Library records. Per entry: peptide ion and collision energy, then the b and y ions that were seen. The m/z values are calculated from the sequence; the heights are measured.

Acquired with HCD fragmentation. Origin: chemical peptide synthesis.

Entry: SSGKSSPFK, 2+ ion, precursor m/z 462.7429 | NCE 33
147.113;999 y1
175.071;330 b2
267.630;20 b6(2+)
294.181;280 y2
316.156;80 b7(2+)
347.200;130 y6(2+)
360.188;150 b4
375.711;410 y7(2+)
391.234;749 y3
419.227;789 y8(2+)
447.220;160 b5
478.266;260 y4
534.252;500 b6
565.298;959 y5
631.305;70 b7
693.393;200 y6
750.414;939 y7
778.373;140 b8
837.446;160 y8

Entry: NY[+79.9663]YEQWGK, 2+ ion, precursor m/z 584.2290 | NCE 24
147.113;110 y1
204.134;320 y2
358.080;679 b2
390.214;360 y3
518.272;230 y4
521.143;170 b3
527.208;100 y7(2+)
647.315;330 y5
650.186;120 b4
778.244;70 b5
810.378;999 y6
964.324;60 b6
1021.345;20 b7
1053.408;330 y7

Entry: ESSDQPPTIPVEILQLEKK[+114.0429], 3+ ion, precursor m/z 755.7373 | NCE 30
217.082;30 b2
261.156;110 y1
389.251;130 y2
419.141;30 b4
436.764;30 y6(2+)
518.293;90 y3
547.199;90 b5
631.377;160 y4
644.252;20 b6
655.888;130 y10(2+)
759.436;130 y5
811.480;70 y13(2+)
860.006;999 y14(2+)
872.520;170 y6
955.437;150 b9
985.604;70 y7
1114.647;70 y8
1151.558;20 b11
1280.600;30 b12
1310.768;160 y10

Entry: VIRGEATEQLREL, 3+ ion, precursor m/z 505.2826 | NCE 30
132.102;250 y1
213.160;40 b2
265.668;20 y4(2+)
278.166;40 b5(2+)
313.685;30 b6(2+)
329.698;50 y5(2+)
364.208;60 b7(2+)
369.261;30 b3
417.246;460 y3
428.730;50 b8(2+)
530.330;819 y4
549.301;30 b10(2+)
555.325;320 b5
626.362;639 b6
651.344;120 y11(2+)
658.388;999 y5
691.873;150 b12(2+)
707.886;70 y12(2+)
727.410;380 b7
787.431;440 y6
856.452;260 b8
888.479;50 y7
984.511;70 b9

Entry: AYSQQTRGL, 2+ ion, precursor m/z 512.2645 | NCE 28
132.102;10 y1
189.123;40 y2
235.108;380 b2
322.140;80 b3
345.224;90 y3
351.698;50 y6(2+)
395.214;170 y7(2+)
446.272;260 y4
446.717;10 b8(2+)
450.198;20 b4
476.746;110 y8(2+)
574.331;450 y5
578.257;10 b5
702.389;200 y6
789.421;999 y7
835.406;30 b7
952.485;20 y8

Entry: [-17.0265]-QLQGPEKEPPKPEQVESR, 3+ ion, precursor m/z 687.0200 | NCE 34
175.119;80 y1
225.123;110 b2
262.151;230 y2
353.182;210 b3
391.194;40 y3
410.203;140 b4
422.712;210 y7(2+)
486.759;30 y8(2+)
490.262;90 y4
507.256;20 b5
535.285;50 y9(2+)
583.812;420 y10(2+)
618.321;230 y5
636.299;40 b6
648.333;20 y11(2+)
712.381;20 y12(2+)
747.363;190 y6
764.394;20 b7
825.428;40 y14(2+)
844.416;999 y7
853.939;60 y15(2+)
893.436;300 b8
899.455;10 b16(2+)
972.511;70 y8
974.510;20 y17(2+)
990.489;50 b9
1069.564;90 y9
1166.616;180 y10
1215.637;20 b11
1295.659;20 y11

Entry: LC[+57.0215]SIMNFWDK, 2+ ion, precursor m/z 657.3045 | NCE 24
147.113;30 y1
262.140;50 y2
274.122;490 b2
361.154;120 b3
448.219;60 y3
474.238;30 b4
595.287;60 y4
600.762;250 y9(2+)
605.279;10 b5
709.330;130 y5
840.371;310 y6
866.390;10 b7
953.455;140 y7
1040.487;999 y8
1200.518;80 y9

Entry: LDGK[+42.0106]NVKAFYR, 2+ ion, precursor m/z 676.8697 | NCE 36
175.119;460 y1
229.118;60 b2
286.140;70 b3
338.182;170 y2
449.251;70 y7(2+)
485.251;390 y3
534.303;70 y8(2+)
556.288;689 y4
562.814;559 y9(2+)
620.328;230 y10(2+)
684.383;949 y5
783.451;370 y6
897.494;999 y7
1067.600;60 y8
1124.621;280 y9
1239.648;90 y10

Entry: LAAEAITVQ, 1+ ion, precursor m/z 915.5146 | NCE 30
147.076;460 y1
185.128;110 b2
246.145;180 y2
256.166;180 b3
347.193;70 y3
385.208;430 b4
456.245;999 b5
460.277;90 y4
569.329;260 b6
670.377;140 b7
769.445;60 b8

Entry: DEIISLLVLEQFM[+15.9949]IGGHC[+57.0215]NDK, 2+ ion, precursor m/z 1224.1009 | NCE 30
147.113;100 y1
245.077;749 b2
358.161;999 b3
471.245;390 b4
536.213;160 y4
558.277;430 b5
671.361;569 b6
673.272;140 y5
730.294;150 y6
784.445;460 b7
787.315;579 y7
883.513;330 b8
900.399;330 y8
1194.503;260 y10
1564.688;460 y13
1663.757;110 y14

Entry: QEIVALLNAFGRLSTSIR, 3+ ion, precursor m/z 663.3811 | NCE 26
175.119;20 y1
258.108;150 b2
371.193;100 b3
445.264;30 y8(2+)
470.261;20 b4
518.799;40 y9(2+)
541.298;20 b5
554.317;40 y10(2+)
611.339;230 y11(2+)
667.881;500 y12(2+)
724.423;519 y13(2+)
759.941;999 y14(2+)
809.475;589 y15(2+)
866.017;440 y16(2+)
930.539;40 y17(2+)

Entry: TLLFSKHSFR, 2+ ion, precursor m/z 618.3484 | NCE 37
175.119;260 y1
215.139;989 b2
322.187;80 y2
328.223;180 b3
337.690;40 y5(2+)
381.206;110 y6(2+)
409.219;210 y3
454.741;280 y7(2+)
511.283;150 y8(2+)
546.278;599 y4
567.825;50 y9(2+)
674.373;230 y5
761.405;779 y6
908.474;999 y7
1021.558;709 y8

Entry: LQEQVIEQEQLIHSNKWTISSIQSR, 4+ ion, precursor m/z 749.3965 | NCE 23
242.150;766 b2
371.193;166 b3
499.251;100 b4
590.326;67 y5
598.320;166 b5
676.360;33 y17(3+)
677.358;300 y6
703.873;67 y12(2+)
711.404;67 b6
719.047;67 y18(3+)
762.061;233 y19(3+)
772.402;166 y13(2+)
773.409;67 b19(3+)
790.442;133 y7
799.756;466 y20(3+)
828.944;67 y14(2+)
832.778;233 y21(3+)
840.446;33 b7
875.465;200 y22(3+)
885.487;33 y15(2+)
891.489;133 y8
918.479;999 y23(3+)
949.516;67 y16(2+)
1014.037;33 y17(2+)
1077.569;67 y9
1078.066;67 y18(2+)
1142.588;133 y19(2+)
1199.130;67 y20(2+)
1248.664;33 y21(2+)